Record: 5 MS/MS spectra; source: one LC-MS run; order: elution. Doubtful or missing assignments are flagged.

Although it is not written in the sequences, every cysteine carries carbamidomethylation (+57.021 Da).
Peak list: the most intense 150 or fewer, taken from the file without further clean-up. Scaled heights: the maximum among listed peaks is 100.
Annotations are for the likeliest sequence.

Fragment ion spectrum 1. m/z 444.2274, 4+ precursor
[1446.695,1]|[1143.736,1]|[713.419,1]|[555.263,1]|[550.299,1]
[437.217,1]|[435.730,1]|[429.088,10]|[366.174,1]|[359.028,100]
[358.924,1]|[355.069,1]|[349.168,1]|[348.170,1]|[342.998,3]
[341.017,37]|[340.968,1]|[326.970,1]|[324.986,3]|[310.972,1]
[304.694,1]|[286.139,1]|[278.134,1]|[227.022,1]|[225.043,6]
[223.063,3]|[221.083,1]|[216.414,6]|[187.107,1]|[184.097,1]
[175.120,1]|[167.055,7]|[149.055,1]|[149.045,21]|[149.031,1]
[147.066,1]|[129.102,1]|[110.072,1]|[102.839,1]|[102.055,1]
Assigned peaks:
175.120 y1
555.263 y4
278.134 y4(2+)
349.168 y6(2+)
366.174 b2
437.217 b3
550.299 b4
348.170 b2-H2O
102.055 immonium E
110.072 immonium H
Candidate sequences:
* K[+100.0160]HALLEADVAAHQDR (0.60)
Neutral mass: 1772.880 Da

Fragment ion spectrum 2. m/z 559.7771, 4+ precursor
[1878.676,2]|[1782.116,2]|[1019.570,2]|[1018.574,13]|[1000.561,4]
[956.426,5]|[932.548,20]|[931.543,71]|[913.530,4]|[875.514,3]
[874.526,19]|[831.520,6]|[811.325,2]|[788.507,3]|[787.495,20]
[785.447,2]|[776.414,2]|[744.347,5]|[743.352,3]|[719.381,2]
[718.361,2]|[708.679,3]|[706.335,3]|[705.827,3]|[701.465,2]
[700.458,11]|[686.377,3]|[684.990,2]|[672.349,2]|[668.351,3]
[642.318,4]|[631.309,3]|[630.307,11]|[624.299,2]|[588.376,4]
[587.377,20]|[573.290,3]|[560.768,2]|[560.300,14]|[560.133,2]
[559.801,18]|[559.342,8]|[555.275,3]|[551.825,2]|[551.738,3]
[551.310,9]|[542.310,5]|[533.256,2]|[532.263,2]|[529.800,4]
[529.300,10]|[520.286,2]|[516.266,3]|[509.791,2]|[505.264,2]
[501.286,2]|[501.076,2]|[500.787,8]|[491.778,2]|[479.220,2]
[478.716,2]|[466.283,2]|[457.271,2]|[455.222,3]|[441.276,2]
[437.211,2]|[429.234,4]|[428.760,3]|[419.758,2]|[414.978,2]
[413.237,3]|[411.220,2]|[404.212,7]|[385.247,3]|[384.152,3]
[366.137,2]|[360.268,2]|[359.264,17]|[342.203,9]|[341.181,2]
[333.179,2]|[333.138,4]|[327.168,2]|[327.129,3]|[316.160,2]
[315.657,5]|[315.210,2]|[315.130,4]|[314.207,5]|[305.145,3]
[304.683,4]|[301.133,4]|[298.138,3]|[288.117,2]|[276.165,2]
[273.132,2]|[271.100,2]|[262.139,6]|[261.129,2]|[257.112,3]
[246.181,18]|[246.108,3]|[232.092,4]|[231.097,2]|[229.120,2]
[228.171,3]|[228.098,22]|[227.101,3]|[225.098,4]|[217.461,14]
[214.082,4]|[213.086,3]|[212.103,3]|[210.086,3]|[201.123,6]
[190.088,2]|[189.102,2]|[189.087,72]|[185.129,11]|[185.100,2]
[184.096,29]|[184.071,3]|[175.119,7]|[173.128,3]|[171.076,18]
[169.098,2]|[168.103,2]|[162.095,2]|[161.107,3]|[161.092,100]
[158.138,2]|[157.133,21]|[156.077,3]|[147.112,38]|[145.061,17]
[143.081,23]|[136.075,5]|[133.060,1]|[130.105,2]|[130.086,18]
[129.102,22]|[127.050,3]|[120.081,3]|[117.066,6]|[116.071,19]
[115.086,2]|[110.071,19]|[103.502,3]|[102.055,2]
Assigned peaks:
147.112 y1
262.139 y2
333.179 y3
404.212 y4
533.256 y5
630.307 y6
315.657 y6(2+)
744.347 y7
956.426 y9
478.716 y9(2+)
705.827 y13(2+)
185.129 b2
129.102 y1-H2O
130.086 y1-NH3
157.133 a2
555.275 p-H2O(4+)
102.055 immonium E
110.071 immonium H
136.075 immonium Y
130.105 y1-H2O isotope
158.138 a2 isotope
316.160 y6(2+) isotope
479.220 y9(2+) isotope
631.309 y6 isotope
706.335 y13(2+) isotope
Candidate sequences:
* LALK[+100.0160]YHPDKNPDNPEAADK (0.85)
Calculated mass: 2235.0808 Da
Backbone bonds with an ion: 10 of 18
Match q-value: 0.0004
Neutral mass: 2235.079 Da
Order not fixed by the main ion series: L1-A2, L3-H6, P7-N10, P11-D12

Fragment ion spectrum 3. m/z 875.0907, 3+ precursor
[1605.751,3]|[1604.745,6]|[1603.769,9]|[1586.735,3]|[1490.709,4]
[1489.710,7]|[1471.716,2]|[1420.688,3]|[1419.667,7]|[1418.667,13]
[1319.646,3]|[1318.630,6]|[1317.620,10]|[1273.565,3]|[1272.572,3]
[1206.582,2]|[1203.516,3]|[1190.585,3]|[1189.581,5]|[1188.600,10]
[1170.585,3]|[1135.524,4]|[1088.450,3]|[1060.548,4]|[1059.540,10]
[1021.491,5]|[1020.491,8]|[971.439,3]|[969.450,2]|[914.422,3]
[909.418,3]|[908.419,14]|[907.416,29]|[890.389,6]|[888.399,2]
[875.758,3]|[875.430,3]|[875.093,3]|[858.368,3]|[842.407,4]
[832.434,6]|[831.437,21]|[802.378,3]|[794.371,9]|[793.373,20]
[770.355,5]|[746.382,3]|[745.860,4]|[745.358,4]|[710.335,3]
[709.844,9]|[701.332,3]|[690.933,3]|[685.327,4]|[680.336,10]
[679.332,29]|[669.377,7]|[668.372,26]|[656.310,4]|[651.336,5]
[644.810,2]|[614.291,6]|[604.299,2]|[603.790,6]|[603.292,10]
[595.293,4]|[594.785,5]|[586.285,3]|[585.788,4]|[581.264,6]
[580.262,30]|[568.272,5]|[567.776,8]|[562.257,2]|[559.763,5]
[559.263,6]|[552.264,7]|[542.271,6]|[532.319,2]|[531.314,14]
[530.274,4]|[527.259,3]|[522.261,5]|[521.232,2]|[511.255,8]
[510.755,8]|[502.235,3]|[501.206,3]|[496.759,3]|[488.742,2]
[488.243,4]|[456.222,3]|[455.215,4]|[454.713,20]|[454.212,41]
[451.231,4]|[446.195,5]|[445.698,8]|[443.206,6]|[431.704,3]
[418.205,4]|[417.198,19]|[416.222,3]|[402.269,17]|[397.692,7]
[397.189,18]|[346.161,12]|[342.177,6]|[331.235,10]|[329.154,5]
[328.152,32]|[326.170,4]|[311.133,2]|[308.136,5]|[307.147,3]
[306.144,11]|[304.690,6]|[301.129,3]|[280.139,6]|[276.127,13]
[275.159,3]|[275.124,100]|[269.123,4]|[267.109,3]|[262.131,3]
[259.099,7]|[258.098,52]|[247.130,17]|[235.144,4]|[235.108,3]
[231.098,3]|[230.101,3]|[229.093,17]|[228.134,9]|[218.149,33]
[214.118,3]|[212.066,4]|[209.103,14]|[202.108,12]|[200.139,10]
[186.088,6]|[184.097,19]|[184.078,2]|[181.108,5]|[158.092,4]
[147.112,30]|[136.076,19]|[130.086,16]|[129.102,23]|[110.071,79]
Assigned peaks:
147.112 y1
218.149 y2
331.235 y3
402.269 y4
531.314 y5
668.372 y6
831.437 y7
416.222 y7(2+)
1059.540 y8
530.274 y8(2+)
1188.600 y9
1317.620 y10
1418.667 y11
709.844 y11(2+)
1489.710 y12
745.358 y12(2+)
1603.769 y13
802.378 y13(2+)
275.124 b2
346.161 b3
417.198 b4
209.103 b4(2+)
580.262 b5
679.332 b6
793.373 b7
397.189 b7(2+)
907.416 b8
454.212 b8(2+)
1020.491 b9
510.755 b9(2+)
567.776 b10(2+)
603.292 b11(2+)
129.102 y1-H2O
130.086 y1-NH3
200.139 y2-H2O
651.336 y6-NH3
326.170 y6-NH3(2+)
1170.585 y9-H2O
585.788 y9-H2O(2+)
701.332 y11-NH3(2+)
1471.716 y12-H2O
1586.735 y13-NH3
328.152 b3-H2O
562.257 b5-H2O
890.389 b8-NH3
445.698 b8-NH3(2+)
502.235 b9-NH3(2+)
559.263 b10-NH3(2+)
594.785 b11-NH3(2+)
644.810 b12-H2O(2+)
888.399 b15-NH3(2+)
969.450 b16-H2O(2+)
247.130 a2
552.264 a5
875.093 p(3+)
158.092 internal-NA-CO
186.088 internal-NA
214.118 internal-VN
228.134 internal-NL
229.093 internal-NN
231.098 internal-TE
235.108 internal-AY
267.109 internal-HE
280.139 internal-HAA
301.129 internal-YH
306.144 internal-AAY
342.177 internal-NNL
443.206 internal-HAAY
451.231 internal-HEAL
456.222 internal-NNLN
501.206 internal-YHEA
110.071 immonium H
136.076 immonium Y
276.127 b2 isotope
307.147 internal-AAY isotope
329.154 b3-H2O isotope
397.692 b7(2+) isotope
418.205 b4 isotope
446.195 b8-NH3(2+) isotope
454.713 b8(2+) isotope
455.215 b8(2+) 2nd isotope
511.255 b9(2+) isotope
532.319 y5 isotope
559.763 b10-NH3(2+) isotope
581.264 b5 isotope
586.285 y9-H2O(2+) isotope
603.790 b11(2+) isotope
669.377 y6 isotope
680.336 b6 isotope
745.860 y12(2+) isotope
794.371 b7 isotope
832.434 y7 isotope
875.430 p(3+) isotope
875.758 p(3+) 2nd isotope
908.419 b8 isotope
909.418 b8 2nd isotope
1021.491 b9 isotope
1060.548 y8 isotope
1318.630 y10 isotope
1419.667 y11 isotope
1490.709 y12 isotope
Candidate sequences:
* HHAAYVNNLNATEEK[+100.0160]YHEALAK (0.99)
Calculated mass: 2622.2463 Da
Backbone bonds with an ion: 20 of 21
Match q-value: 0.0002
Neutral mass: 2622.250 Da
Order not fixed by the main ion series: none

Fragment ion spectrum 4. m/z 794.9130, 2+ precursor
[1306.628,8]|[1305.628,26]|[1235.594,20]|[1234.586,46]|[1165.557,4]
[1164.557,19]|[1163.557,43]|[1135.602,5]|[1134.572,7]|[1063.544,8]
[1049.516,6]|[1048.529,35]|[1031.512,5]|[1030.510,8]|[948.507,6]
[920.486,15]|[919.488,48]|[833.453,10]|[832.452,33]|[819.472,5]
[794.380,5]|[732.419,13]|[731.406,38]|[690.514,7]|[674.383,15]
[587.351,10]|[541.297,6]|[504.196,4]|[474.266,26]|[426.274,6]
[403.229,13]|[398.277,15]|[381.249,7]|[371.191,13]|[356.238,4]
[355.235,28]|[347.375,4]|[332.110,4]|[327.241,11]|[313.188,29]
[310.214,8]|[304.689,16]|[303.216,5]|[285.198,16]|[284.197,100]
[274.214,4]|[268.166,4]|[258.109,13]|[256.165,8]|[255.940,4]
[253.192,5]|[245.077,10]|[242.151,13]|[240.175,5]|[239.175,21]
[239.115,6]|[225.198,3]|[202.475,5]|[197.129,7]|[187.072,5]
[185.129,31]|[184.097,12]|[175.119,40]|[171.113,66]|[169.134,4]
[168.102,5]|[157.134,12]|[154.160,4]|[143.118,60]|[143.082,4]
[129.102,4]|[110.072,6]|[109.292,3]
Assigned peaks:
175.119 y1
403.229 y2
474.266 y3
587.351 y4
674.383 y5
731.406 y6
832.452 y7
919.488 y8
1048.529 y9
1163.557 y10
1234.586 y11
1305.628 y12
171.113 b2
284.197 b3
355.235 b4
426.274 b5
541.297 b6
1030.510 y9-H2O
143.118 a2
327.241 a4
398.277 a5
143.082 internal-AA
157.134 internal-LA-CO
185.129 internal-LA
187.072 internal-AD
245.077 internal-DE
256.165 internal-LAA
258.109 internal-AAD
332.110 internal-DES
371.191 internal-LAAD
285.198 b3 isotope
356.238 b4 isotope
833.453 y7 isotope
920.486 y8 isotope
1031.512 y9-H2O isotope
1164.557 y10 isotope
1165.557 y10 2nd isotope
1235.594 y11 isotope
1306.628 y12 isotope
Candidate sequences:
* GILAADESTGSIAK[+100.0160]R (0.99)
Calculated mass: 1587.8104 Da
Backbone bonds with an ion: 13 of 14
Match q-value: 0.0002
Neutral mass: 1587.811 Da
Order not fixed by the main ion series: G1-I2

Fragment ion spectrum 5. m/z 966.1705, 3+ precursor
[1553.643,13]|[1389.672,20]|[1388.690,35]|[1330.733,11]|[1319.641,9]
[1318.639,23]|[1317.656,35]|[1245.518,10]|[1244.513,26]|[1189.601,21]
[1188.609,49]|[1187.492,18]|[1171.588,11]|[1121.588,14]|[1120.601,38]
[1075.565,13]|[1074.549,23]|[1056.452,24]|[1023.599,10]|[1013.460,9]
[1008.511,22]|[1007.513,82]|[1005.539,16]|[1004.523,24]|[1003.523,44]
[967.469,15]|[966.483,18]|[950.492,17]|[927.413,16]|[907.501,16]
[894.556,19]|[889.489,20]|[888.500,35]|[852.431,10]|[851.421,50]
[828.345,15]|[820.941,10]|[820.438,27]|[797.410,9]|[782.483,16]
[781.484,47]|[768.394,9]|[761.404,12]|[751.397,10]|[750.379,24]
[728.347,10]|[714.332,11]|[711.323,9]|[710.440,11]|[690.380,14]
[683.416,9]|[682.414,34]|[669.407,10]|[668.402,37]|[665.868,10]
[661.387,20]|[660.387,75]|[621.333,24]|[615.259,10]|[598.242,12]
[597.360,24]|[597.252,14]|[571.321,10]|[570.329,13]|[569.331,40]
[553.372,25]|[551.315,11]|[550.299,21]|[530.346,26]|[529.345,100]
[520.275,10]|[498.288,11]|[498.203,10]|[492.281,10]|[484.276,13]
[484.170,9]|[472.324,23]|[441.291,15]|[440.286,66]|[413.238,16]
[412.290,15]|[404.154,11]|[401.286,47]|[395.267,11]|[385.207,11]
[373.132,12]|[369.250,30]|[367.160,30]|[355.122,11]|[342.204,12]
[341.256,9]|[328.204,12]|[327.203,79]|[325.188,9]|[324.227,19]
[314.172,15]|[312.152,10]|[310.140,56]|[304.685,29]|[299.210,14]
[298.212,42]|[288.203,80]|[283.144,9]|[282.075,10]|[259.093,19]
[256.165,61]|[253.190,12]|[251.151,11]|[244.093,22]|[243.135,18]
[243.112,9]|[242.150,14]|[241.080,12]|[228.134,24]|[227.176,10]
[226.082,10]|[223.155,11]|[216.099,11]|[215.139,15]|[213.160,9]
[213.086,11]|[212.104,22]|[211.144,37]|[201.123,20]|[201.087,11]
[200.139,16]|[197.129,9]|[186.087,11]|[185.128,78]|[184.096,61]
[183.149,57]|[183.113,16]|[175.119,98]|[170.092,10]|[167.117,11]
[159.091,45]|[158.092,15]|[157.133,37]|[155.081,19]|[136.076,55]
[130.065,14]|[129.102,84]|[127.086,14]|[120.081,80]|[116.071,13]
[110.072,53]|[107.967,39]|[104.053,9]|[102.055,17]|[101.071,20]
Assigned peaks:
175.119 y1
288.203 y2
401.286 y3
472.324 y4
529.345 y5
660.387 y6
888.500 y7
1003.523 y8
1188.609 y10
1317.656 y11
1388.690 y12
185.128 b2
298.212 b3
369.250 b4
440.286 b5
553.372 b6
682.414 b7
781.484 b8
894.556 b9
1023.599 b10
158.092 y1-NH3
1171.588 y10-NH3
167.117 b2-H2O
157.133 a2
341.256 a4
412.290 a5
242.150 internal-GAI
256.165 internal-AIA
314.172 internal-ALE
327.203 internal-AIAA
342.204 internal-LEV
385.207 internal-AALE
413.238 internal-ALEV
102.055 immonium E
104.053 immonium M
328.204 internal-AIAA isotope
441.291 b5 isotope
530.346 y5 isotope
661.387 y6 isotope
683.416 b7 isotope
782.483 b8 isotope
1004.523 y8 isotope
Candidate sequences:
* IAIAALEVLEEENLAENADK[+100.0160]MGAILR (0.99)
Calculated mass: 2895.4899 Da
Backbone bonds with an ion: 20 of 25
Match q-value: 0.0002
Neutral mass: 2895.490 Da
Order not fixed by the main ion series: I1-A2, E11-L14, N17-A18

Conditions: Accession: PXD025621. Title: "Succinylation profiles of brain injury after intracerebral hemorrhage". The biological material was derived from Mus musculus. The study asks how lysine succinylation of brain proteins changes after intracerebral hemorrhage in mice. Hemorrhage was induced by collagenase injection into the left striatum, with saline-injected sham controls. Brain tissue was taken 3 days later for label-free quantitative succinylproteomics, with three biological replicates per group. Brain tissue lysed in urea buffer with nicotinamide and trichostatin A, trypsin-digested, succinyllysine peptides enriched with antibody beads, C18 ZipTip desalting; EASY-nLC 1200 reverse-phase gradient, Q Exactive HF(-X) data-dependent HCD, label-free quantification. Experimental condition: strain: C57BL/6; material: brain tissue; treatment: sham (saline injection); time: 3 days after surgery; extract: succinyllysine-enriched peptides. Cleaved with trypsin. Spectra from Q Exactive HF, fragmentation method HCD.